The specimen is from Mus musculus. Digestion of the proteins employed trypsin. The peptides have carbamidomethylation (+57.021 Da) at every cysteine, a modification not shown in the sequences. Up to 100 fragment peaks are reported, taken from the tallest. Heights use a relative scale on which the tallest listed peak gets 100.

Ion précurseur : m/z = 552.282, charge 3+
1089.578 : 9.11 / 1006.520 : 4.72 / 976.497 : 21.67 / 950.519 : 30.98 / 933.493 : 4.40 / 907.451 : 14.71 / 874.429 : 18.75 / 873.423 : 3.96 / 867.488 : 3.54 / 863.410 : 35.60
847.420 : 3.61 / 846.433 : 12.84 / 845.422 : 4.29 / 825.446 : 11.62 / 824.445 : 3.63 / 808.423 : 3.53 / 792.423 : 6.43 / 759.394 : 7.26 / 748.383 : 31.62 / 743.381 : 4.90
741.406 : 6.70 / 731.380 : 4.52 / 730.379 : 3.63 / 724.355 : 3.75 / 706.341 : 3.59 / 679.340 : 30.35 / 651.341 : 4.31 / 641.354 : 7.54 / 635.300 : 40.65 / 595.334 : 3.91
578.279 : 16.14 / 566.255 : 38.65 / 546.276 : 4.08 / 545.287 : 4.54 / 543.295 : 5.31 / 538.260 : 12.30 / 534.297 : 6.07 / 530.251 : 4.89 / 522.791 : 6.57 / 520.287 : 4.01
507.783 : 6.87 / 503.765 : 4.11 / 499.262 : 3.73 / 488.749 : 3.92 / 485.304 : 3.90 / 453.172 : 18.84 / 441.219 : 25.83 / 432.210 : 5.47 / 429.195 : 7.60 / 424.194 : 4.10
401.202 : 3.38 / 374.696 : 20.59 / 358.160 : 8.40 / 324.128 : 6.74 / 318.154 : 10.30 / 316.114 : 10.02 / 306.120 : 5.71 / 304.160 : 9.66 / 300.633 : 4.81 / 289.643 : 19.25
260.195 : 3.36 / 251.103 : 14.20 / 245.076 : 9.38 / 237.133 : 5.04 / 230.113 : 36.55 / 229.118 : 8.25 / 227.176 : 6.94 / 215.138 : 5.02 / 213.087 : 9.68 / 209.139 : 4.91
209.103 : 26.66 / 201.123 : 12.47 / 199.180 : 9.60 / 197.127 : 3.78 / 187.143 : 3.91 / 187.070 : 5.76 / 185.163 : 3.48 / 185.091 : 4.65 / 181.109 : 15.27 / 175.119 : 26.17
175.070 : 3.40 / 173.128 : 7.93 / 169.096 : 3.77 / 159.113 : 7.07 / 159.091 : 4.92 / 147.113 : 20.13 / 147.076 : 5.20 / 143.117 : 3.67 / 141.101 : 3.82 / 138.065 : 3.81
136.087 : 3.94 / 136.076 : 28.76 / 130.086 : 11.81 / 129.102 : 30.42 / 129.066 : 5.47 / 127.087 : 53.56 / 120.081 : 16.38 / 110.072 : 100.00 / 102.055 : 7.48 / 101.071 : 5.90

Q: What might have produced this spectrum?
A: HADEILLDLGHHER
Match probability: 99%
Close rivals: n/a

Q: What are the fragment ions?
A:
| m/z | ion |
|---|---|
| 175.119 | y1 |
| 304.160 | y2 |
| 441.219 | y3 |
| 578.279 | y4 |
| 289.643 | y4^2+ |
| 635.300 | y5 |
| 318.154 | y5^2+ |
| 748.383 | y6 |
| 374.696 | y6^2+ |
| 863.410 | y7 |
| 432.210 | y7^2+ |
| 976.497 | y8 |
| 488.749 | y8^2+ |
| 1089.578 | y9 |
| 545.287 | y9^2+ |
| 759.394 | y13^2+ |
| 209.103 | b2 |
| 324.128 | b3 |
| 453.172 | b4 |
| 566.255 | b5 |
| 679.340 | b6 |
| 792.423 | b7 |
| 907.451 | b8 |
| 424.194 | y3-17 |
| 730.379 | y6-18 |
| 306.120 | b3-18 |
| 181.109 | a2 |
| 538.260 | a5 |
| 651.341 | a6 |
| 546.276 | p-18^3+ |
| 187.070 | AD internal |
| 199.180 | IL-28 internal |
| 201.123 | LD-28 internal |
| 227.176 | IL internal |
| 229.118 | LD internal |
| 245.076 | DE internal |
| 316.114 | ADE internal |
| 358.160 | DEI internal |
| 429.195 | ADEI internal |
| 102.055 | E immonium |
| 110.072 | H immonium |

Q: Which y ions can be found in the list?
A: y1, y2, y3, y4, y5, y6, y7, y8, y9 and y13.

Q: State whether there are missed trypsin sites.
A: No site was missed.

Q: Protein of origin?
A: Alpha-(1,6)-fucosyltransferase (Fut8, Q9WTS2), residues 148 to 161.

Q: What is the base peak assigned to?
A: The peak at m/z 110.072 is the ion H immonium, which here means the immonium ion of histidine.